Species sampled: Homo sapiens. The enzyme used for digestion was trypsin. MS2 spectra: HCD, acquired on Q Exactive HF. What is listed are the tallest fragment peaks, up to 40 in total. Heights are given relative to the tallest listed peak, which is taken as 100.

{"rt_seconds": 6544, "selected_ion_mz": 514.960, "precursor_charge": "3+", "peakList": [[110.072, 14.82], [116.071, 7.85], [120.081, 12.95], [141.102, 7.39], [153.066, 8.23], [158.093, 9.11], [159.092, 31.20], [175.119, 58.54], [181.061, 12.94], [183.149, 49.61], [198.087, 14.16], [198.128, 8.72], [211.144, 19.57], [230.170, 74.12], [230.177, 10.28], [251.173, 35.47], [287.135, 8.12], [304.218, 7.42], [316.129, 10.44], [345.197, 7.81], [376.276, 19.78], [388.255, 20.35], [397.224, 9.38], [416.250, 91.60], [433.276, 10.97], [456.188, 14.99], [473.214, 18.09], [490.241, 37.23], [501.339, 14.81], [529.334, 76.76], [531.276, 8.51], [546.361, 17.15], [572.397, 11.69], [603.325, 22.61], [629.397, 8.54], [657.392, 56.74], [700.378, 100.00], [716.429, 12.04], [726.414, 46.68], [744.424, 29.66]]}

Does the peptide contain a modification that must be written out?
Modified: yes (a TMT 6/10/11-plex tag on the N-terminus).

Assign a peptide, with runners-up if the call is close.
[TMT6plex]-WIQSVPIWER
How sure: near certain

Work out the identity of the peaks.
175.119 -> y1 +R, 490.241 -> y3 +WE, 603.325 -> y4 +I, 700.378 -> y5 +P, 416.250 -> b1 +[TMT6plex]-W, 529.334 -> b2 +I, 657.392 -> b3 +Q, 744.424 -> b4 +S, 158.093 -> y1-NH3, 287.135 -> y2-NH3, 473.214 -> y3-NH3, 726.414 -> b4-H2O, 388.255 -> a1, 501.339 -> a2, 629.397 -> a3, 716.429 -> a4, 183.149 -> internal-PI-CO, 211.144 -> internal-PI, 316.129 -> internal-WE, 397.224 -> internal-PIW, 159.092 -> immonium W, 230.170 -> cleaved tag

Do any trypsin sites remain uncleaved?
There are none.

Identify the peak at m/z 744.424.
m/z 744.424 is b4: the first 4 residues (WIQS), charge 1+.